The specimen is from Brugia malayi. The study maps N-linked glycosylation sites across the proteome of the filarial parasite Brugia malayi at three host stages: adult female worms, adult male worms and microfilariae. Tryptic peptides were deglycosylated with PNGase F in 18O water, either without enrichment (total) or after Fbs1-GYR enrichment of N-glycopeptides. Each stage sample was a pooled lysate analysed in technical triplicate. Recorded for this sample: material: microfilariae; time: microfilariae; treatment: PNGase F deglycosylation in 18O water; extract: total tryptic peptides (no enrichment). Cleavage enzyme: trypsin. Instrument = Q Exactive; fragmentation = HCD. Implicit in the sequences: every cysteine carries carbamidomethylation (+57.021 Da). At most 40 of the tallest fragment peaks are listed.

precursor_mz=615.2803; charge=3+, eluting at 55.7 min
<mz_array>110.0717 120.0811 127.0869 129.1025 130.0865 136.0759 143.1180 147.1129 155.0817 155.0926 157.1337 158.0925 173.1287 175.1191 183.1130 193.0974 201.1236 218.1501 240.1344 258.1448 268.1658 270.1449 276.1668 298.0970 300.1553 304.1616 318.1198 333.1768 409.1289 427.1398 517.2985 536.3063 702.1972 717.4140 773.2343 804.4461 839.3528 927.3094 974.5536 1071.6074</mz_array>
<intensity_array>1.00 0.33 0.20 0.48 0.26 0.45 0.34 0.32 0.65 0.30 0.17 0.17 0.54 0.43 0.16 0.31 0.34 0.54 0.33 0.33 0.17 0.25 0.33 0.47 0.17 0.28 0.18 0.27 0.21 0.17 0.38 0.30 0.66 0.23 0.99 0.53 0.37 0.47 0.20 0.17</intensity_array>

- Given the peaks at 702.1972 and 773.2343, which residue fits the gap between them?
  Subtraction gives 71.0371, which matches the residue mass of alanine (A) (71.0371).

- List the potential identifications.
  HCECDAPGLSTVALDAK
Est. probability: 99%
Also possible: none

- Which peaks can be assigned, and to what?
  - 110.0717: immonium H
- 127.0869: int PG-CO
- 129.1025: y1-H2O
- 130.0865: y1-NH3
- 147.1129: y1
- 155.0817: int PG
- 201.1236: y2-NH3
- 218.1501: y2
- 240.1344: int GLS-H2O
- 258.1448: int GLS
- 268.1658: int PGL
- 298.0970: b2
- 300.1553: int ALD
- 333.1768: y3
- 409.1289: b3-H2O
- 427.1398: b3
- 517.2985: y5
- 536.3063: y11^2
- 702.1972: b5
- 717.4140: y7
- 773.2343: b6
- 804.4461: y8
- 927.3094: b8
- 974.5536: y10
- 1071.6074: y11

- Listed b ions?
  b2, b3, b5, b6 and b8.